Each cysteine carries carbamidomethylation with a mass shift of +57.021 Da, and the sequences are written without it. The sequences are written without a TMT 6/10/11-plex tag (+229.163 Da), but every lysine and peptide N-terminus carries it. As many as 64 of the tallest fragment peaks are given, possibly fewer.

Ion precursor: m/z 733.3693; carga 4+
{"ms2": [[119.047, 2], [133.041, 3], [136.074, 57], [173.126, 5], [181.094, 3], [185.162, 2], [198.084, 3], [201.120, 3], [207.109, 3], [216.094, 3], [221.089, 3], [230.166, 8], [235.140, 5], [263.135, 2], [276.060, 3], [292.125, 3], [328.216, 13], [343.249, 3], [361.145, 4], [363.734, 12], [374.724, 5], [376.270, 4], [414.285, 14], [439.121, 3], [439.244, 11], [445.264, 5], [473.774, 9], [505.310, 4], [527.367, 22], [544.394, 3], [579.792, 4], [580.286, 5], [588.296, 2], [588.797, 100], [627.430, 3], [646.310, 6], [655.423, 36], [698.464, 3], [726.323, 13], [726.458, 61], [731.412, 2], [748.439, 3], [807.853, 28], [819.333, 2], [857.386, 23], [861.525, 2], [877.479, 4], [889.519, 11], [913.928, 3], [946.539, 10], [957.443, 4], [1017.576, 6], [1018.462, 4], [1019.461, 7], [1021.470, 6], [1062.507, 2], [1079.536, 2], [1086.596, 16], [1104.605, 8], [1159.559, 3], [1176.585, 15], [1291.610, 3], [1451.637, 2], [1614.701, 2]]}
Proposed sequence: LAIQAYGASIVYCDPSDESREK, very high, 99%
Intensity explained: 88%; Protein: Serine racemase (Srr, Q9QZX7); Protein positions: 116-137; Precursor neutral mass: 2929.448 Da
Peak annotations: 133.041 (immonium C(cam)), 136.074 (immonium Y), 173.126 (internal-SI-CO), 198.084 (internal-GAS-H2O), 201.120 (internal-SI), 216.094 (internal-GAS), 221.089 (internal-YG), 230.166 (intact tag), 235.140 (internal-VY-CO), 263.135 (internal-VY), 276.060 (internal-CD), 292.125 (internal-AYG), 343.249 (b1), 374.724 (y4 2+), 376.270 (y1), 414.285 (b2), 439.121 (internal-YCD), 439.244 (y5 2+), 505.310 (y2), 527.367 (b3), 579.792 (y8-H2O 2+), 580.286 (y8-NH3 2+), 588.797 (y8 2+), 627.430 (a4), 646.310 (y9 2+), 655.423 (b4), 698.464 (a5), 726.323 (y10 2+), 726.458 (b5), 731.412 (y4-NH3), 748.439 (y4), 807.853 (y11 2+), 857.386 (y12 2+), 861.525 (a6), 877.479 (y5), 889.519 (b6), 913.928 (y13 2+), 946.539 (b7), 957.443 (y14 2+), 1017.576 (b8), 1021.470 (y16 2+), 1062.507 (y7-NH3), 1079.536 (y7), 1086.596 (b9-H2O), 1104.605 (b9), 1159.559 (y8-NH3), 1176.585 (y8), 1291.610 (y9), 1451.637 (y10), 1614.701 (y11)

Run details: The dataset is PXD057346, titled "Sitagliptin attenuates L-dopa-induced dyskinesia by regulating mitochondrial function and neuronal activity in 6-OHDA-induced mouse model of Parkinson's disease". Sample from Mus musculus. Recorded for this sample: run type: fraction series; material: striatum; mixed conditions: vehicle + L-dopa and sitagliptin + L-dopa; fraction: fraction 05. Enzymatic digestion was performed using trypsin. Which instrument and fragmentation? Orbitrap Exploris 240 and HCD.